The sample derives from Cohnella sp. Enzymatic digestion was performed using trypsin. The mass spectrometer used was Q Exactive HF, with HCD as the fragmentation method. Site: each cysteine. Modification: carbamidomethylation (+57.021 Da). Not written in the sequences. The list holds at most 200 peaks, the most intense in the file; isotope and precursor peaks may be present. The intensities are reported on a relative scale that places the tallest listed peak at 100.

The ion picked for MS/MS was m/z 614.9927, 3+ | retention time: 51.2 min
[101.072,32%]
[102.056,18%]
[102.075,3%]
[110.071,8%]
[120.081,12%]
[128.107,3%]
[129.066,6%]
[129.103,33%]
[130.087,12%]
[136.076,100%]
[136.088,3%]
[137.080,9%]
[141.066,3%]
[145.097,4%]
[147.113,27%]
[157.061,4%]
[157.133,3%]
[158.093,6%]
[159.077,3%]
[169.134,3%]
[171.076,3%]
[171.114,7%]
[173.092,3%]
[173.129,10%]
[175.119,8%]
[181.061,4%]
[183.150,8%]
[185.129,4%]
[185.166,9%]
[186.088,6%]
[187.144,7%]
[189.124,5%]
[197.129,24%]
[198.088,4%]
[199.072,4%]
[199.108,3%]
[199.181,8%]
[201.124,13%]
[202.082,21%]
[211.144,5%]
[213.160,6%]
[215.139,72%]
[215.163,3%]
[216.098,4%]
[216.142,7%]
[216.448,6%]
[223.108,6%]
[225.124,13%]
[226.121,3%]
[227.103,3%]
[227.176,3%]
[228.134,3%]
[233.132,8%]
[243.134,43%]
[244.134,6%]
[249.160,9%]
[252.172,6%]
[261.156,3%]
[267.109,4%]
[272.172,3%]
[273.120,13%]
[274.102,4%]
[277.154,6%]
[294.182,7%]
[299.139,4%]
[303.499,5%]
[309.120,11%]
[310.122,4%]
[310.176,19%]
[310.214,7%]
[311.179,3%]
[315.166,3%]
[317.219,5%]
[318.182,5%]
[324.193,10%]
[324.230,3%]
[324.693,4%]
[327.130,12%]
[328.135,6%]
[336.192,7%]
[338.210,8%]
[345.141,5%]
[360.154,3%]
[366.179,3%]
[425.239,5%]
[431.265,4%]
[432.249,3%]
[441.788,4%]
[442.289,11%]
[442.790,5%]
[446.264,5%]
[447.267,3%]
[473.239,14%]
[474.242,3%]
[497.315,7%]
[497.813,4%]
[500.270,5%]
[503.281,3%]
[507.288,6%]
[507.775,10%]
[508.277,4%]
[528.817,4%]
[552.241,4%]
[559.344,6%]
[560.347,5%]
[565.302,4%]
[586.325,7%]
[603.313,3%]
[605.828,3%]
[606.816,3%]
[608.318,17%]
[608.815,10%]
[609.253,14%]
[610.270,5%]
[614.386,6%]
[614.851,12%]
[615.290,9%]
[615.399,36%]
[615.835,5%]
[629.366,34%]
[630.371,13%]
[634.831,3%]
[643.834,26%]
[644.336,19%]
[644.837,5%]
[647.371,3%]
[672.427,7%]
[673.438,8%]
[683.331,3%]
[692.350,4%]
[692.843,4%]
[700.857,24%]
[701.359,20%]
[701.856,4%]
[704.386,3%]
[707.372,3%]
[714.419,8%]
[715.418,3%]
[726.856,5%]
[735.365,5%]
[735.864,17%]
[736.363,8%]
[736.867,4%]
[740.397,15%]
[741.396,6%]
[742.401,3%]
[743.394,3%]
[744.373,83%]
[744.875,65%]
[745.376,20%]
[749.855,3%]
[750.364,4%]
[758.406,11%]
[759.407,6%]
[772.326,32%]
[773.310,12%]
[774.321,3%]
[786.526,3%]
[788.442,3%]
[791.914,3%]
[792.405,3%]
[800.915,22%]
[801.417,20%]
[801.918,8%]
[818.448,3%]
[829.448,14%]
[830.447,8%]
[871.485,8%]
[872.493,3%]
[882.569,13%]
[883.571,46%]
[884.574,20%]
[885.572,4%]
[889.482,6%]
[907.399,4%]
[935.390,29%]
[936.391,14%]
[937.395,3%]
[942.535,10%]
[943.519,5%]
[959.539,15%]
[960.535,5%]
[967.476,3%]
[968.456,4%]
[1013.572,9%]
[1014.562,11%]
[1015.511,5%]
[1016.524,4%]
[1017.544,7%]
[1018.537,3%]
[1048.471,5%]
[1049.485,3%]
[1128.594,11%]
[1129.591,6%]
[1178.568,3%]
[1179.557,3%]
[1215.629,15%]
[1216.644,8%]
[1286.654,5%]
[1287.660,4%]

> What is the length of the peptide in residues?
The peptide has 16 residues.

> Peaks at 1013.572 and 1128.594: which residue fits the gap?
Between the peaks lies a gap of 115.022, matching aspartate (D), for which the residue mass is 115.027.

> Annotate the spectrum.
mz,ion
147.113,y1
310.176,y2
473.239,y3
586.325,y4
714.419,y5
829.448,y6
942.535,y7
1013.572,y8
507.288,y8 2+
1128.594,y9
1215.629,y10
608.318,y10 2+
1286.654,y11
643.834,y11 2+
700.857,y12 2+
744.373,y13 2+
800.915,y14 2+
243.134,b2
129.103,y1-H2O
130.087,y1-NH3
634.831,y11-H2O 2+
692.350,y12-NH3 2+
735.365,y13-H2O 2+
735.864,y13-NH3 2+
791.914,y14-H2O 2+
792.405,y14-NH3 2+
225.124,b2-H2O
338.210,b3-H2O
425.239,b4-H2O
102.056,a1
215.139,a2
141.066,int. AS-H2O
157.133,int. AI-CO
158.093,int. NA-CO
159.077,int. AS
173.129,int. IS-CO
185.129,int. AI
186.088,int. NA
199.181,int. LI-CO
201.124,int. IS
202.082,int. SN
227.176,int. LI
249.160,int. IY-CO
273.120,int. SNA
274.102,int. ASD
277.154,int. IY
315.166,int. ISN
345.141,int. ASDA
360.154,int. SNAS
136.076,imm. Y
137.080,imm. Y iso1
216.142,a2 iso1
311.179,y2 iso1
474.242,y3 iso1
608.815,y10 2+ iso1
644.336,y11 2+ iso1
644.837,y11 2+ iso2
701.359,y12 2+ iso1
701.856,y12 2+ iso2
715.418,y5 iso1
736.363,y13-NH3 2+ iso1
736.867,y13-NH3 2+ iso2
744.875,y13 2+ iso1
745.376,y13 2+ iso2
801.417,y14 2+ iso1
801.918,y14 2+ iso2
830.447,y6 iso1
1129.591,y9 iso1
1287.660,y11 iso1

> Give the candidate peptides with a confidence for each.
ELISNASDAIDKIYYK [0.99]

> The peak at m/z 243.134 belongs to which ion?
m/z 243.134 corresponds to b2, i.e. the first 2 residues (EL), charge 1+.

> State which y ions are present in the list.
y1, y2, y3, y4, y5, y6, y7, y8, y9, y10, y11, y12, y13 and y14.

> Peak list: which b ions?
b2.